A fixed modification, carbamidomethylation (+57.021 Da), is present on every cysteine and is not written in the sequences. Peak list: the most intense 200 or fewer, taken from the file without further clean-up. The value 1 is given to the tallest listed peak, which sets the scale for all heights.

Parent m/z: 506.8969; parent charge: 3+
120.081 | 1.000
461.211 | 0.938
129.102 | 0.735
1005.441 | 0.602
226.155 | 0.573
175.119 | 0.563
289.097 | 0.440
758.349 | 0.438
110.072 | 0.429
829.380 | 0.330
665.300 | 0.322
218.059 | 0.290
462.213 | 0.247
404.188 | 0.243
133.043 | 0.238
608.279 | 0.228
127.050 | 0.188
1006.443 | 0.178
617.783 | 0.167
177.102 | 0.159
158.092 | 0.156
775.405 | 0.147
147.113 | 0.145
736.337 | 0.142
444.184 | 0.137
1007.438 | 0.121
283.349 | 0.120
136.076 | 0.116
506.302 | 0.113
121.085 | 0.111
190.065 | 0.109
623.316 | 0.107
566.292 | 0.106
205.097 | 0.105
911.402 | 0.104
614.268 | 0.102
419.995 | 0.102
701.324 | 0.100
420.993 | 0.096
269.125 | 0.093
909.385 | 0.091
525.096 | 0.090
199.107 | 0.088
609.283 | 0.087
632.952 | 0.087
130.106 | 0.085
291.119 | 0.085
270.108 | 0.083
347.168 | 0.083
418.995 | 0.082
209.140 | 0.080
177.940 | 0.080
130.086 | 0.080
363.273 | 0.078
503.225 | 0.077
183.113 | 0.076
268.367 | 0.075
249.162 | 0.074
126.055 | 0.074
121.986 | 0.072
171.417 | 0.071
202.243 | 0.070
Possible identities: {"CGAPKPGDAGFGGGDR": 0.99}
Formula: C62H95N21O22S; Theoretical neutral mass: 1517.6681 Da; Precursor error: +0.5 ppm; Matched intensity: 60%; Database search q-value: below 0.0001; Protein's organism: Dicentrarchus labrax; Residues the ladder does not order: C1-G2, P4-K5, P6-D8, G14-D15
Peak assignments:
120.081 → imm F
461.211 → y5
1005.441 → y11
226.155 → internal PK
175.119 → y1
289.097 → b3
665.300 → y7
218.059 → b2
462.213 → y5 13C
404.188 → y4
133.043 → a1
608.279 → y6
1006.443 → y11 13C
177.102 → internal GF-CO
158.092 → y1-NH3
736.337 → y8
444.184 → y5-NH3
1007.438 → y11 13C2
121.085 → imm F 13C
190.065 → a2
566.292 → internal PKPGDA
205.097 → internal GF
911.402 → b10
609.283 → y6 13C
270.108 → internal PGD
347.168 → y3
503.225 → y11(2+)

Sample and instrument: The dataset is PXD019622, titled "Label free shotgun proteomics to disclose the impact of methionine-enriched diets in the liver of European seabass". Organism: Dicentrarchus labrax. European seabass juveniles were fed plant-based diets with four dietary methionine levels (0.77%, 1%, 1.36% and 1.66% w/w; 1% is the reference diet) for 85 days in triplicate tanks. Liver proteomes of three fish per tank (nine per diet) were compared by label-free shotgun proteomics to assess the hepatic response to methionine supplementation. Sample details: material: liver; time: 85 days of feeding. The protease used was trypsin. Instrument used: Q Exactive.